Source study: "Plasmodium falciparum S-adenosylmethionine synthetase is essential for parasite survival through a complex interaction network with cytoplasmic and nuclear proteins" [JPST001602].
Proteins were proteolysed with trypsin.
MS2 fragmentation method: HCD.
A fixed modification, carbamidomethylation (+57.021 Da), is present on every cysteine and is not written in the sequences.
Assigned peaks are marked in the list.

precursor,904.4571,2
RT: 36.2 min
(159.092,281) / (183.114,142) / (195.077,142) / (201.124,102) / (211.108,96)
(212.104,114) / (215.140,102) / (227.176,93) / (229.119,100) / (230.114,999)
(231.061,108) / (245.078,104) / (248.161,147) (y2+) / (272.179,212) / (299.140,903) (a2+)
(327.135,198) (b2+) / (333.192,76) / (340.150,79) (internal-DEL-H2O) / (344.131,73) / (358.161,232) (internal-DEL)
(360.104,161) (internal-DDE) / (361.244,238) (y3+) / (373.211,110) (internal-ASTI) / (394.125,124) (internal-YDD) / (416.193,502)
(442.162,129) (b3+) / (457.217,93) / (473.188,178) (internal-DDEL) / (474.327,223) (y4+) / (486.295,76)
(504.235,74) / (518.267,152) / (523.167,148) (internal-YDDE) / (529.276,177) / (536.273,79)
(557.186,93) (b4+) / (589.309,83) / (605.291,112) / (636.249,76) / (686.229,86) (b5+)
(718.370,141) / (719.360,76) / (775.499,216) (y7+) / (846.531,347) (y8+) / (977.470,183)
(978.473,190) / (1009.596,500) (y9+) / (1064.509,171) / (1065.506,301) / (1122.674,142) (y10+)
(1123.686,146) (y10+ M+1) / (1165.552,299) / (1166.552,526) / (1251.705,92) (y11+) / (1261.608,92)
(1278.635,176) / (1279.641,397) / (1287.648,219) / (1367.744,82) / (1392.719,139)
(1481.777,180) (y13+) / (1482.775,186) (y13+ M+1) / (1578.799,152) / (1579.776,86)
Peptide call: YYDDELYASTIILTK, probability 99%
PTMs: none | Formula: C84H126N16O28 | Matched intensity: 40% | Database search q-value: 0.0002 | Residues whose order the peaks leave open: S9-I11, T14-K15